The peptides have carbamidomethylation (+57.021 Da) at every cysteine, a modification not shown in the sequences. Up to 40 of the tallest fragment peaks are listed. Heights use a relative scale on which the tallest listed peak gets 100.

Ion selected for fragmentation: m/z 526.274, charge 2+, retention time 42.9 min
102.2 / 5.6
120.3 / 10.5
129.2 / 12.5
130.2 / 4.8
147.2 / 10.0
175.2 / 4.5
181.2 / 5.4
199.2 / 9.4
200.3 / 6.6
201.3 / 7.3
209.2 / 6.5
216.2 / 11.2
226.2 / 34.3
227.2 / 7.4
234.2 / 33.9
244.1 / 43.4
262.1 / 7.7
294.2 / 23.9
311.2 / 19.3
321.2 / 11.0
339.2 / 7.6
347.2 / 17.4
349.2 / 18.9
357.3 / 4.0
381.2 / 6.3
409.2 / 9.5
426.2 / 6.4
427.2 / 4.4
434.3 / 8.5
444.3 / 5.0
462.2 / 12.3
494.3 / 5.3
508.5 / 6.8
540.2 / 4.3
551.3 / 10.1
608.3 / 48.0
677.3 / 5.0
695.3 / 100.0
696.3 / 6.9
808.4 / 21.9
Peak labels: immonium F = 120.3; y1-H2O = 129.2; y1 = 147.2; a2 or y2-H2O = 216.2; b2-H2O = 226.2; y2 = 234.2; b2 = 244.1; b3-H2O = 339.2; y3 = 347.2; b3 = 357.3; b4-H2O = 426.2; b4 = 444.3; y9++ = 462.2; y4 = 494.3; b6-H2O = 540.2; y5 = 551.3; y6 = 608.3; y7 = 695.3; y7 iso1 = 696.3; y8 = 808.4
Likeliest peptide: ENISGGFISK (0.99)
Modifications: none | Chemical formula: C46H74N12O16 | Cleavages seen: 9 of 9 | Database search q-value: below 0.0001 | From protein: Uncharacterized protein (SPN3US_0053, G5DEE6) | Location: 183-192 | Neutral mass: 1050.533 Da

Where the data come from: Derived from Salmonella phage SPN3US. Sample conditions: material: cells; medium: M9CA medium with glucose. Cleaved with trypsin. The mass spectrometer was Orbitrap Fusion Lumos. Fragment m/z values are accurate only to about 0.5.